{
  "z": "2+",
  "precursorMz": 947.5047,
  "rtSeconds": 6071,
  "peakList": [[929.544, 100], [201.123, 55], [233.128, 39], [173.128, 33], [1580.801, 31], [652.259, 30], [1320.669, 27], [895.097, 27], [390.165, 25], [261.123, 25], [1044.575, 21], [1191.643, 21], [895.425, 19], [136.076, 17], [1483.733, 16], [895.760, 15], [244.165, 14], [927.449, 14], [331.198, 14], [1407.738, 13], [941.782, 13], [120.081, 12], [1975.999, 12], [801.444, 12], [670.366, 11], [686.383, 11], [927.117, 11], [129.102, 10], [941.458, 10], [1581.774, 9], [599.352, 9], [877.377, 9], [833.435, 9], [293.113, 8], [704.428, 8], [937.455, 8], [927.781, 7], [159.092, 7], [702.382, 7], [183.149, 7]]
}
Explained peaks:
244.165 → y(2)
331.198 → y(3)
704.428 → y(6)
929.544 → y(9)
1044.575 → y(10)
1191.643 → y(11)
1320.669 → y(12)
1483.733 → y(13)
1580.801 → y(14)
201.123 → b(2)
129.102 → y(1)-18
173.128 → a(2)
233.128 → internal PY-28
261.123 → internal PY
293.113 → internal YE
390.165 → internal PYE
599.352 → internal PGAFLL
652.259 → internal PYEFD
120.081 → immonium F
136.076 → immonium Y
Match: TVIPYEFDPGAFLLSPK
Assignment confidence: almost certain, 99%
Also possible: none close
Theoretical neutral mass: 1892.9924 Da
Precursor error: +1.3 ppm
Precursor neutral mass: 1892.995 Da

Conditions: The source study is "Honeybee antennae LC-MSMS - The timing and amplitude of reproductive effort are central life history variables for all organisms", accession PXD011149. The sample was taken from Apis mellifera. Enzyme: trypsin. MS/MS acquired on Q Exactive.